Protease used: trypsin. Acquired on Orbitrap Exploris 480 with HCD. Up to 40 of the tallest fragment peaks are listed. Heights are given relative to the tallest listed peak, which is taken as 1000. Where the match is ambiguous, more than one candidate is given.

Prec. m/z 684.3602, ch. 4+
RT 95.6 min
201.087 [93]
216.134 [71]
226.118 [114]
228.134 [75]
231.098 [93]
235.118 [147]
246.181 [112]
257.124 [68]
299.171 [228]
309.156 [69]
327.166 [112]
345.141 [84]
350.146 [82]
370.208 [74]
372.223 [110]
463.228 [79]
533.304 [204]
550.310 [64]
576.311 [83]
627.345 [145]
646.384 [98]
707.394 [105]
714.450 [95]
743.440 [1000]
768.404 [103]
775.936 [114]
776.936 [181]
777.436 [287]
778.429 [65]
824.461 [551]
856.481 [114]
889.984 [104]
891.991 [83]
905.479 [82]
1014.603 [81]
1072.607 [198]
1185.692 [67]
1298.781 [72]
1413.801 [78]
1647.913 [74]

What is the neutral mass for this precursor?
Taking the proton mass 1.00728 off the m/z and then multiplying by 4 gives 2733.412 Da.

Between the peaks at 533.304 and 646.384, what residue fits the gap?
A difference of 113.080 is observed; it matches leucine or isoleucine (L/I), residue mass 113.084.

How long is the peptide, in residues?
25 residues long.

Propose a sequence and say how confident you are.
LGQAETENLMPHDLINSKPISSAIR, confident

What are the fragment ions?
y5 (533.304) | y6 (646.384) | y7 (743.440) | y7^2 (372.223) | y10 (1072.607) | y11 (1185.692) | y12 (1298.781) | y13 (1413.801) | y14^2 (775.936) | y15 (1647.913) | y15^2 (824.461) | y16^2 (889.984) | b3 (299.171) | b4 (370.208) | internal AE (201.087) | internal SK (216.134) | internal NL (228.134) | internal ET (231.098) | internal PH (235.118) | internal GQA (257.124) | internal TEN (345.141) | internal PHD (350.146) | internal PHDL (463.228) | internal PHDLI (576.311)